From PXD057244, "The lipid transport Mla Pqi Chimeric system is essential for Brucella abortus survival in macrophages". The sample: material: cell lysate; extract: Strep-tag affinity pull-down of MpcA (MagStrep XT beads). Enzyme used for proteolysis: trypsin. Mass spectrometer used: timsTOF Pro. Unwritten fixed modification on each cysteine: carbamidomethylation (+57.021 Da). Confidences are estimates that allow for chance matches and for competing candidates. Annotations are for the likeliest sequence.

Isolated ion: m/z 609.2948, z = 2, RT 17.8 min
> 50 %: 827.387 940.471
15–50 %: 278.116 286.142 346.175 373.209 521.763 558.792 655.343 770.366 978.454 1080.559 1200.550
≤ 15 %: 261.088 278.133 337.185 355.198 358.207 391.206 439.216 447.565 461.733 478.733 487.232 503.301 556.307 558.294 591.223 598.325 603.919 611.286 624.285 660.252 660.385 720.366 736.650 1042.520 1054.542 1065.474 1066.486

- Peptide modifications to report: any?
  Yes. Mods: deamidation on N5.

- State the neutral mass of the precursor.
  Result 1216.575 Da; calc: (m/z − 1.00728) × 2.

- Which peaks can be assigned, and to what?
  373.209  y3 +PEK
598.325  y6 +GPA
655.343  y7 +G
770.366  y8 +N(deam)
827.387  y9 +G
940.471  y10 +I
278.116  b2 +YN
355.198  y3-H2O
461.733  y10-H2O²⁺
261.088  b2-NH3
660.252  b7-NH3
286.142  int(IGN(deam))

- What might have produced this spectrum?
  YNIGN(deam)GGPAPEK
Chance of being right: 99%
Also possible: none

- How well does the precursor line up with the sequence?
  A theoretical m/z of 609.2935 puts the error at +2.2 ppm.